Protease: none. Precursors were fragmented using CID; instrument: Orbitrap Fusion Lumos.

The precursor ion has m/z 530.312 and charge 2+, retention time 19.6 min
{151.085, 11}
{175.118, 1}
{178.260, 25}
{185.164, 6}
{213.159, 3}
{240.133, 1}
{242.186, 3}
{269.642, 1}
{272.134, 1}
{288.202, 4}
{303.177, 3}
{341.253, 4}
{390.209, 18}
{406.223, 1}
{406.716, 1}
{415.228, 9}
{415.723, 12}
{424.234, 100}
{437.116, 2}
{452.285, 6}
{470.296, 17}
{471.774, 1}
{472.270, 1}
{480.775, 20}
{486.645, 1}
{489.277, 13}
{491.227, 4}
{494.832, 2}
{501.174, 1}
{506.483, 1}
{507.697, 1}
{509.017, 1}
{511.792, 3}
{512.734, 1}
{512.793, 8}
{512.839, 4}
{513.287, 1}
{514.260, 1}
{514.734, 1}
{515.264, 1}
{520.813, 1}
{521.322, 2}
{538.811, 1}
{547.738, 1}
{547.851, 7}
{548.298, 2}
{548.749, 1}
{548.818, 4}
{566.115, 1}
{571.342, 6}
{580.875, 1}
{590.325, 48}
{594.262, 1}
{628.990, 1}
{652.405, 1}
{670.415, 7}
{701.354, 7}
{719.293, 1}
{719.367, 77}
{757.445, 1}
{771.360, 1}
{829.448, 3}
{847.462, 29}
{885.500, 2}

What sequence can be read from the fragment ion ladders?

The precursor at m/z 530.312, charge 2+, has a neutral mass of 1058.609 Da.

y ladder as read from the C-terminus, with water plus a proton (19.018) as the base:
y1 175.118: +156.100 = R
y2 303.177: +128.059 = Q
y3 390.209: +87.032 = S
y4 489.277: +99.068 = V
y5 590.325: +101.048 = T
y6 719.367: +129.042 = E
y7 847.462: +128.095 = K
Last y -> MH+ (whole peptide): 212.15 = tentatively L/I + V, order unknown

b ions read from the N-terminal end; the starting point is a proton (1.007):
b2 213.159: +212.152 = tentatively L/I + V, order unknown
b3 341.253: +128.094 = K
b4 470.296: +129.043 = E
b5 571.342: +101.046 = T
b6 670.415: +99.073 = V
b7 757.445: +87.030 = S
b8 885.500: +128.055 = Q
Last b -> MH+ - H2O (whole peptide): 156.11 = R

Putting the steps together: <212.152>KETVSQR. This is not a full sequence.

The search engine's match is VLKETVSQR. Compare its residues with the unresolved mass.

The gap of 212.152 is VL, calculated 212.152.
Its calculated mass is 1058.608 Da, and the precursor gives 1058.609.

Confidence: 0.99
Labelled peaks: 175.12 -> y1; 185.16 -> a2; 213.16 -> b2; 242.19 -> internal LK; 303.18 -> y2; 341.25 -> b3; 390.21 -> y3; 415.23 -> y7-H2O++; 415.72 -> y7-NH3++; 424.23 -> y7++; 452.29 -> b4-H2O; 470.30 -> b4; 471.77 -> y8-H2O++; 480.78 -> y8++; 489.28 -> y4; 571.34 -> b5; 590.33 -> y5; 652.41 -> b6-H2O; 670.42 -> b6; 701.35 -> y6-H2O; 719.37 -> y6; 757.45 -> b7; 829.45 -> y7-H2O; 847.46 -> y7; 885.50 -> b8